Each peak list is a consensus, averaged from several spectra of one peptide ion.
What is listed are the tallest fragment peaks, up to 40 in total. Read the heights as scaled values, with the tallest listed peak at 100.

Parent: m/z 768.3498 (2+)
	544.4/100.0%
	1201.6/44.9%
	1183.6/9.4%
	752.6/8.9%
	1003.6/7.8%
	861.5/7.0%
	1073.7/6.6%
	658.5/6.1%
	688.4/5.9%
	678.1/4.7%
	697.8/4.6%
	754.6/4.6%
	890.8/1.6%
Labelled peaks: 544.4 (y6), 861.5 (b7-18), 1003.6 (y10), 1201.6 (y12-98)
Candidate sequences:
- HVES(ph)MSQLPSGAGK(me2) [long shot, 35%]
- HVESMS(ph)QLPSGAGK(me2) [long shot, 20%]

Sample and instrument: The sample was sourced from Arabidopsis thaliana. The technique used to fragment the peptides was CID. Fragment m/z values are accurate only to about 0.5.